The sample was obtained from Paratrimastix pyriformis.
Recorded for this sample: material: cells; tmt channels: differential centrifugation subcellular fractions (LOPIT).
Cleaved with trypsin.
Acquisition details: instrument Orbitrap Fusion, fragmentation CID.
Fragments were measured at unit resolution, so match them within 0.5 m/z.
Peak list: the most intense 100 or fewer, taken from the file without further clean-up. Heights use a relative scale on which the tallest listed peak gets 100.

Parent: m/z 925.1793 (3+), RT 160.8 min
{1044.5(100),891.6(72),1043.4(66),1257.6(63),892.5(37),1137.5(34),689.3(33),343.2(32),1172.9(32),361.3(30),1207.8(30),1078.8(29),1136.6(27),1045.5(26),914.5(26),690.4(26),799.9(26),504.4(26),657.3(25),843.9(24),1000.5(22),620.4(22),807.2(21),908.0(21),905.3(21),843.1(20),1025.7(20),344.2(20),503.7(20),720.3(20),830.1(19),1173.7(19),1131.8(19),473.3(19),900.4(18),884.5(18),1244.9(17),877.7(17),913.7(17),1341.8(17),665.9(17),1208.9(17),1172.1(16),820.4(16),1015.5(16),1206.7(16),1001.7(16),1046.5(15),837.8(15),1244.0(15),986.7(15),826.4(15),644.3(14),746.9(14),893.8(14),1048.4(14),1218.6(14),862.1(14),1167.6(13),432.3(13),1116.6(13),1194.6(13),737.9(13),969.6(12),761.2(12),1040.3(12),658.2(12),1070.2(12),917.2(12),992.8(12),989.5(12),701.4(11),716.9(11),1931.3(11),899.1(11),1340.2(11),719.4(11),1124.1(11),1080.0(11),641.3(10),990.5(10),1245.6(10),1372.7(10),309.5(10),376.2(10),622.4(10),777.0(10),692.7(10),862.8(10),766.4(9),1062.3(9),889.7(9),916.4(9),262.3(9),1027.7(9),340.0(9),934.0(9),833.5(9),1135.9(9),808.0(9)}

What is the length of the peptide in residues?
24 residues in total.

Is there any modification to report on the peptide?
Yes. What should be reported: a TMT 6/10/11-plex tag on the N-terminus.

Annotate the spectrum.
- 262.3: y2
- 361.3: y3
- 432.3: y4
- 689.3: y6
- 1044.5: y9
- 1172.9: y10
- 622.4: y11++
- 1372.7: y12
- 893.8: y16++
- 1167.6: y22++
- 343.2: b1
- 891.6: b7
- 1116.6: b9
- 701.4: b12++
- 986.7: b17++
- 1043.4: b18++
- 892.5: b7 13C
- 1045.5: y9 13C
- 1173.7: y10 13C

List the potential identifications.
1) [+229.1629]-LPPPTGVPQTLAEAQNQLWAAVSR, probability 99%

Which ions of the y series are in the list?
y2, y3, y4, y6, y9, y10, y11, y12, y16 and y22.

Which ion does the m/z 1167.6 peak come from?
It is y22++ at m/z 1167.6: the last 22 residues (PPTGVPQTLAEAQNQLWAAVSR), charge 2+.